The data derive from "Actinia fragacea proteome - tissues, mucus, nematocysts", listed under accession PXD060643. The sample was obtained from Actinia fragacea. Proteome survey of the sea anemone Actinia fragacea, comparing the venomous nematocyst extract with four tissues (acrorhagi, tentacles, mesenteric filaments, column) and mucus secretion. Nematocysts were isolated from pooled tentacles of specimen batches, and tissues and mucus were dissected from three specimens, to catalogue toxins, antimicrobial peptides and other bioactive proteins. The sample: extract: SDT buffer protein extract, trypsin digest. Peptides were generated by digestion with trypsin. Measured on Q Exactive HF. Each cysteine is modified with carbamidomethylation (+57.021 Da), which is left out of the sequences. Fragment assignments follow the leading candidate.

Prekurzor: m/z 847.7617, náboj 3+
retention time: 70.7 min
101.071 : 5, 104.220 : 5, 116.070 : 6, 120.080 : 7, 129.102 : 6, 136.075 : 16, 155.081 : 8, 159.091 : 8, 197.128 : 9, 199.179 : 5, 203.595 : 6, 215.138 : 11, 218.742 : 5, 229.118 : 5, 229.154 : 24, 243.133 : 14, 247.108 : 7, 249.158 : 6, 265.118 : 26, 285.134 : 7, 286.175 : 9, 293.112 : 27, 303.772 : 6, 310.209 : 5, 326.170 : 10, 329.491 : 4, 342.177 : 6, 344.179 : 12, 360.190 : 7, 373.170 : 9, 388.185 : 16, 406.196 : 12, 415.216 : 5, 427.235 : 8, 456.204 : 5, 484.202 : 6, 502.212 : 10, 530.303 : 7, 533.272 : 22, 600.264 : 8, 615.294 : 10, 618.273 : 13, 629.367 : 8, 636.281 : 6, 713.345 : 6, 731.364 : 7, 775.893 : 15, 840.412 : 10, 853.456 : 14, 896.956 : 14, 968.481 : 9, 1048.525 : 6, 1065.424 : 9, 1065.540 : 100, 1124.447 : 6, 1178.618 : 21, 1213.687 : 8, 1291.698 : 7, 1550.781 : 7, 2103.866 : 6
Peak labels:
y(4): 530.303
y(5): 629.367
y(7): 853.456
y(7)^2: 427.235
y(8): 968.481
y(9): 1065.540
y(9)^2: 533.272
y(10): 1178.618
y(11): 1291.698
y(14): 1550.781
y(14)^2: 775.893
y(15)^2: 840.412
y(16)^2: 896.956
b(2): 293.112
b(3): 406.196
b(5): 636.281
b(9): 1048.525
b(3)-H2O: 388.185
b(5)-H2O: 618.273
b(6)-H2O: 731.364
a(2): 265.118
internal TI-H2O: 197.128
internal TI: 215.138
internal DI: 229.118
internal LE: 243.133
internal LPD: 326.170
internal VQN: 342.177
internal LET: 344.179
internal GSDI: 373.170
immonium Q: 101.071
immonium Y: 136.075
Peptide: EYLETILEGSDILPDSHVQNLR
ID confidence: high
Chemical formula: C111H177N29O39
Precursor error: -4.9 ppm
Cleavages seen: 14 of 21
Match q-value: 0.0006
Neutral mass: 2540.263 Da